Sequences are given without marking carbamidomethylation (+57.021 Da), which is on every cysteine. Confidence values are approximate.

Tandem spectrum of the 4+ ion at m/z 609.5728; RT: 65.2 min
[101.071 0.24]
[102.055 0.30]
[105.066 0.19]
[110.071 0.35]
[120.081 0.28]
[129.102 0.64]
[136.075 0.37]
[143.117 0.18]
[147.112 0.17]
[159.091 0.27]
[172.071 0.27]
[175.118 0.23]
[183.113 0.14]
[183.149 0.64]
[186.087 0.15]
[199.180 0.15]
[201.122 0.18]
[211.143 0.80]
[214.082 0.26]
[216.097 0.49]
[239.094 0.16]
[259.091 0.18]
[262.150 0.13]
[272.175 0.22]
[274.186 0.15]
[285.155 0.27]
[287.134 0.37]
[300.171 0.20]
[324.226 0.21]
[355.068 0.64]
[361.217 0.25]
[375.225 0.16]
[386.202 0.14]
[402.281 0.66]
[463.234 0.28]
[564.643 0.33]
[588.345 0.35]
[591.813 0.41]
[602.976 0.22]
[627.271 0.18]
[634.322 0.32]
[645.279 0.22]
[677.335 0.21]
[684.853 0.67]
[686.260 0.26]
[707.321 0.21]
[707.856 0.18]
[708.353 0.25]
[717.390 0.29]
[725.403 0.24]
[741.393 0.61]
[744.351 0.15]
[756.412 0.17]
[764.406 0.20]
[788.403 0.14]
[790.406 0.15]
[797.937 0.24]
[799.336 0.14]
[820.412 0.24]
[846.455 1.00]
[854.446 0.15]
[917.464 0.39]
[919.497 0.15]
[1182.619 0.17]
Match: SQAVGDSVPLIWSQLEHADVRK (prob. 99%)
Monoisotopic mass: 2434.2605 Da; Intensity explained: 46%; Cleavages seen: 14 of 21; From protein: Golgi-associated RAB2 interactor protein 5B (GARIN5B, Q8N5Q1); Species: Homo sapiens; Observed mass: 2434.262 Da; Order taken from the database: S1-Q2, G5-S7, S13-L15, A18-D19, V20-R21
Marked peaks: 846.46 is y14^2+; 684.85 is y11^2+; 402.28 is y3; 129.10 is y1-H2O; 741.39 is y12^2+; 216.10 is b2; 591.81 is y10^2+; 287.13 is b3; 110.07 is imm H; 588.35 is y5; 564.64 is y14^3+; 102.06 is imm E; 159.09 is imm W; 101.07 is imm Q; 725.40 is y6; 797.94 is y13^2+; 645.28 is b7; 324.23 is internal-PLI; 627.27 is b7-H2O; 1182.62 is y10; 147.11 is y1; 744.35 is b8; 854.45 is y7; 386.20 is b4

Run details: Derived from Homo sapiens. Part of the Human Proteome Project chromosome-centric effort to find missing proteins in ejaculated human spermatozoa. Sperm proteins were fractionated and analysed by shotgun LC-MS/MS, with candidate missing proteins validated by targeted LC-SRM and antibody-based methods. Sample details: material: ejaculated spermatozoa. The digestion used trypsin. Fragmentation = HCD.